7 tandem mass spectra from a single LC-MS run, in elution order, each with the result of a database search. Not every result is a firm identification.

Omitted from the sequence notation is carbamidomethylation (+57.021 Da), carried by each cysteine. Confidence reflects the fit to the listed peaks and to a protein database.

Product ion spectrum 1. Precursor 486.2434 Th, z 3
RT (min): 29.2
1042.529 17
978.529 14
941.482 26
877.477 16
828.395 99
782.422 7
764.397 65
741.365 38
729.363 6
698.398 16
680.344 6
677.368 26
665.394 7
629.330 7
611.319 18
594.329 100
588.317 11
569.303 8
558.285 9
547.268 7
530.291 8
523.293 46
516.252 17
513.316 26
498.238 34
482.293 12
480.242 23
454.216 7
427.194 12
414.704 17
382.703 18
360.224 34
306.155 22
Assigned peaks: 594.329 is y6, 828.395 is y8, 764.397 is y8-CH4SO, 523.293 is y5, 741.365 is y7, 360.224 is y4, 498.238 is b7-H2O, 941.482 is y9, 677.368 is y7-CH4SO, 480.242 is parent-H2O 3+, 382.703 is y8-CH4SO 2+, 611.319 is b8-H2O, 1042.529 is y10, 414.704 is y8 2+, 877.477 is y9-CH4SO, 978.529 is y10-CH4SO, 629.330 is b8
Likeliest peptide: AGAGSATLSM(+15.99)AYAAAK, good
Molecular formula: C61H101N17O22S | Error: +3.8 ppm | Intensity explained: 77% | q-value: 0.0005 | Organism: Arabidopsis thaliana

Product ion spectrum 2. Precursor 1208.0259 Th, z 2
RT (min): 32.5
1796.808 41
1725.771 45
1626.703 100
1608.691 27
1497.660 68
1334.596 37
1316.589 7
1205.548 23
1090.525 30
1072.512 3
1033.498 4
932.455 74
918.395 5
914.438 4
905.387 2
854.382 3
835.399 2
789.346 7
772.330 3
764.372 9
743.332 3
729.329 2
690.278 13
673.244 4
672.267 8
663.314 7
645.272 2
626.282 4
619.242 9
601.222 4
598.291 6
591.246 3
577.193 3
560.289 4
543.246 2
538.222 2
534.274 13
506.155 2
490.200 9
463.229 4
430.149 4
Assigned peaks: 1626.703 is y15, 932.455 is y9, 1497.660 is y14, 1725.771 is y16, 1796.808 is y17, 1334.596 is y13, 1090.525 is y11, 1608.691 is y15-H2O, 1205.548 is y12, 690.278 is b6, 534.274 is y5, 490.200 is b4, 764.372 is y7, 619.242 is b5, 672.267 is b6-H2O, 1316.589 is y13-H2O, 663.314 is y6, 789.346 is b7, 918.395 is b8, 463.229 is y4, 914.438 is y9-H2O, 601.222 is b5-H2O, 673.244 is b6-NH3, 1033.498 is y10, 626.282 is b6-CH4SO, 1072.512 is y11-H2O, 772.330 is b7-NH3, 854.382 is y16-H2O 2+, 591.246 is a5, 835.399 is y8
Likeliest peptide: M(+15.99)LNDEAVEYEDGTPATEAQMGK, firm
Molecular formula: C99H155N25O41S2 | Error: +4.9 ppm | Intensity explained: 95% | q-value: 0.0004 | Organism: Arabidopsis thaliana

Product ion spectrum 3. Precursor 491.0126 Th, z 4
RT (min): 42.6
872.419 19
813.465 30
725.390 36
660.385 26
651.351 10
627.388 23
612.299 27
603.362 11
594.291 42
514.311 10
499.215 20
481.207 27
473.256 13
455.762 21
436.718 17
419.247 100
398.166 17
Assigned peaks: 594.291 is b6-H2O, 725.390 is b7, 612.299 is b6, 481.207 is b5-H2O, 660.385 is y6, 499.215 is b5, 872.419 is b8, 398.166 is b4, 473.256 is y4-NH3, 603.362 is y5
Likeliest peptide: DPNATIIM(+15.99)LGTGTGIAPFR, good
Molecular formula: C86H141N23O27S | Error: +6.4 ppm | Intensity explained: 53% | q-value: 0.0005

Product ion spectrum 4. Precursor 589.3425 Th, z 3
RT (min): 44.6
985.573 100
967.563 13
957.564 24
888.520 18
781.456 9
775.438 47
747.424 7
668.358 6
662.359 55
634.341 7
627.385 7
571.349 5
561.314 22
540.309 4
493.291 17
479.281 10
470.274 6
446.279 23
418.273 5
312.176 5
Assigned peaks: 985.573 is y9, 662.359 is y6, 775.438 is y7, 446.279 is y4, 561.314 is y5, 888.520 is y8, 493.291 is y9 2+, 967.563 is y9-H2O, 781.456 is b8, 668.358 is b7, 470.274 is b5, 540.309 is internal PLLTD
Likeliest peptide: GLLADPTLPLLTDSALR, good
Molecular formula: C79H136N20O25 | Error: +4.0 ppm | Intensity explained: 82% | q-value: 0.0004

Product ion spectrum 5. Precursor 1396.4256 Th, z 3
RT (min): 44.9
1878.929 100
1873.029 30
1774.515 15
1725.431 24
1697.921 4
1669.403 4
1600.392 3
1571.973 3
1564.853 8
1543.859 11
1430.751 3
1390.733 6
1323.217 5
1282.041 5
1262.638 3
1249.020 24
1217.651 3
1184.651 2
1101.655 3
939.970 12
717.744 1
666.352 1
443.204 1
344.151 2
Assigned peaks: 1878.929 is y16, 1873.029 is y35 2+, 1725.431 is y32 2+, 939.970 is y16 2+, 1543.859 is b16, 1390.733 is parent-NH3 3+, 1282.041 is y36 3+, 1262.638 is y10, 1430.751 is b15, 1217.651 is y21 2+, 344.151 is b3, 666.352 is y5
Likeliest peptide: EVDVPVVGGHAGVTILPLLSQVKPPSSFTPQEIEYLTNR, tentative

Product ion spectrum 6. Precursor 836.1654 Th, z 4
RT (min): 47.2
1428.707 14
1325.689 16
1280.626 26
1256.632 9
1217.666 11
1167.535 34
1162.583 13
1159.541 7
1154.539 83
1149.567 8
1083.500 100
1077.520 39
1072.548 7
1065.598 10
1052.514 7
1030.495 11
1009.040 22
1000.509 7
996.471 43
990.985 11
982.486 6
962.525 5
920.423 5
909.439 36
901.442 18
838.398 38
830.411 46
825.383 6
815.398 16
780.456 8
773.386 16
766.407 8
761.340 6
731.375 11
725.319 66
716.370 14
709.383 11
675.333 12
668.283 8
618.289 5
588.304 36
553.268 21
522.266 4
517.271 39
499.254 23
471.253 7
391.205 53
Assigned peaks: 391.205 is y3, 830.411 is y8, 1167.535 is b10, 1280.626 is b11, 901.442 is y9, 773.386 is y7, 716.370 is y6, 1030.495 is y10, 731.375 is b6, 990.985 is b18-H2O 2+, 1256.632 is b23 2+, 1159.541 is y11, 1052.514 is b9, 618.289 is b5
Likeliest peptide: DKYPNISYADLFQLASATAIEEAGGPDIPM(+15.99)K, good
Molecular formula: C149H229N35O50S | Error: +4.5 ppm | Intensity explained: 27% | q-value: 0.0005

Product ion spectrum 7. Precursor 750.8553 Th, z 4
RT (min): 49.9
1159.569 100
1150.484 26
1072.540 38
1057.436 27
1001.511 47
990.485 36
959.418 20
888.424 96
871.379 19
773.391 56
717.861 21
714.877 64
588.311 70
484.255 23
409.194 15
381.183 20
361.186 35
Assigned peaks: 1159.569 is y11, 888.424 is y8, 588.311 is y5, 773.391 is y7, 1001.511 is y9, 1072.540 is y10, 361.186 is y3, 871.379 is y8-NH3, 409.194 is b4
Likeliest peptide: GFGFVTM(+15.99)SDVDELNEAISALDGQNLEGR, good
Molecular formula: C127H198N34O48S | Error: +3.4 ppm | Intensity explained: 67% | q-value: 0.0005

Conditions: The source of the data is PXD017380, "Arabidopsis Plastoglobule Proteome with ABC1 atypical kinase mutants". The biological source of the sample is Arabidopsis thaliana. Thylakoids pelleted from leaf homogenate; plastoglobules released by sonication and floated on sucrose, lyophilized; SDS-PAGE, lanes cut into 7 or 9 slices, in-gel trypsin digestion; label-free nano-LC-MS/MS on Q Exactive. Cleavage enzyme: trypsin. These spectra were measured on Q Exactive.